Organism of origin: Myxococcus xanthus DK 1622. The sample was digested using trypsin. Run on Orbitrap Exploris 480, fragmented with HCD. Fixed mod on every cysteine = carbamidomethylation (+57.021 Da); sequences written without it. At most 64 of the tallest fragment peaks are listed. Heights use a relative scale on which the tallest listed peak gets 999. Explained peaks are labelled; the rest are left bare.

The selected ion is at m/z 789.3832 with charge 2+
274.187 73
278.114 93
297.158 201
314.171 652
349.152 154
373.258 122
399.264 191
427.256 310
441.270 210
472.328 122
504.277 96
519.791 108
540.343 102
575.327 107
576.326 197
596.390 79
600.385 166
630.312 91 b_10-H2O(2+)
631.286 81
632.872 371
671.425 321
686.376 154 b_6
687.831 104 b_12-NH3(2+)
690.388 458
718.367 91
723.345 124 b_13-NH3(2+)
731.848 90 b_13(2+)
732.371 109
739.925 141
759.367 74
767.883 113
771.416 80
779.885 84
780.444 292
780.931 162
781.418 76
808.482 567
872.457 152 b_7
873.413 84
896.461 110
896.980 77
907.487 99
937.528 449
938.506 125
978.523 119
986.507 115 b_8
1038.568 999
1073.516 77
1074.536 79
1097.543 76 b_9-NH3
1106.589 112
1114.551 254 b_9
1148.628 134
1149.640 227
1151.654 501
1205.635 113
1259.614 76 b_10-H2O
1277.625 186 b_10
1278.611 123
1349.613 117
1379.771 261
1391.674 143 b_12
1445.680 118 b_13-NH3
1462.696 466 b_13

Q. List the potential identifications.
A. IKDITDWNQYGGAP - almost certain

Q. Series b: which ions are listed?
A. b6, b7, b8, b9, b10, b12 and b13.

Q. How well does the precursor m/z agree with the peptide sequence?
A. The m/z calculates to 789.3834, so the error is -0.2 ppm.

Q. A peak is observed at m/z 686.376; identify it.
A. m/z 686.376: b_6, the first 6 residues (IKDITD), charge 1+.